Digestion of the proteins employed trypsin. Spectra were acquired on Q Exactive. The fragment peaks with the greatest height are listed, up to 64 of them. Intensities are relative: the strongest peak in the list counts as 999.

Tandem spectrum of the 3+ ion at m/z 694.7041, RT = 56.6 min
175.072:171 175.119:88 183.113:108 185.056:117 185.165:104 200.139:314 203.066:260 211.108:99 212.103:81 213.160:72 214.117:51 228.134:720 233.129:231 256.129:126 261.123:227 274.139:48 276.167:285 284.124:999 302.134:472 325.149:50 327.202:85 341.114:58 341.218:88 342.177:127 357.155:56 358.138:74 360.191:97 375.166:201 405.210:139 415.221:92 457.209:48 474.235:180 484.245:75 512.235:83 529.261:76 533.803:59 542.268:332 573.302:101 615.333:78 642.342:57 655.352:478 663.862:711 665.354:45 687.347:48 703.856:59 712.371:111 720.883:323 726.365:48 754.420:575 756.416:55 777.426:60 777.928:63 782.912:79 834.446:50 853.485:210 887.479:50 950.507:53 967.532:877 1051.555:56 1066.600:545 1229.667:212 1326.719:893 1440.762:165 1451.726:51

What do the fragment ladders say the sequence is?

The precursor sits at m/z 694.7041 with charge 3+, so the neutral mass is 2081.090 Da.

The y ladder begins at 19.018 (water plus a proton) and is read from the C-terminus:
y1 175.119: +156.101 = R
y2 276.167: +101.048 = T
y3 405.210: +129.043 = E
y4 542.268: +137.058 = H
y5 655.352: +113.084 = L/I
y6 754.420: +99.068 = V
y7 853.485: +99.065 = V
y8 967.532: +114.047 = N
y9 1066.600: +99.068 = V
y10 1229.667: +163.067 = Y
y11 1326.719: +97.052 = P
y12 1440.762: +114.043 = N
Interval from the last y ion to the full peptide (MH+): 641.34 = an unread stretch

Beginning at a proton (1.007), read the b ions from the N-terminus:
b2 203.066: +202.059 = a mass that would fit A + M, or D + S
b3 302.134: +99.068 = V
b4 415.221: +113.087 = L/I
b5 529.261: +114.040 = N
b6 642.342: +113.081 = L/I

Together the steps give [gap 202.059]VLNLNPYVNVVLHETR, with each open stretch written as its mass. L is written for L/I.

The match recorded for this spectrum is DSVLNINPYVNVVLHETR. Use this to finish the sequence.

202.059 = DS (calculated 202.059)
The peptide's calculated mass is 2081.091 Da.

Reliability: high, 99%
Marked peaks: 175.072 [a2]; 175.119 [y1]; 185.056 [b2-H2O]; 185.165 [internal VL-CO]; 200.139 [internal LN-CO]; 203.066 [b2]; 212.103 [internal NP]; 213.160 [internal VL]; 214.117 [internal VN]; 228.134 [internal LN]; 233.129 [internal PY-CO]; 261.123 [internal PY]; 274.139 [a3]; 276.167 [y2]; 284.124 [b3-H2O]; 302.134 [b3]; 327.202 [internal VLN]; 341.218 [internal LNI]; 342.177 [internal NIN]; 360.191 [internal PYV]; 375.166 [internal NPY]; 405.210 [y3]; 415.221 [b4]; 474.235 [internal NPYV]; 512.235 [b5-NH3]; 529.261 [b5]; 533.803 [y9 2+]; 542.268 [y4]; 573.302 [internal PYVNV]; 615.333 [y10 2+]; 642.342 [b6]; 655.352 [y5]; 663.862 [y11 2+]; 712.371 [y12-NH3 2+]; 720.883 [y12 2+]; 754.420 [y6]; 777.426 [y13 2+]; 777.928 [y13 2+ isotope]; 834.446 [y14 2+]; 853.485 [y7]; 950.507 [y8-NH3]; 967.532 [y8]; 1066.600 [y9]; 1229.667 [y10]; 1326.719 [y11]; 1440.762 [y12]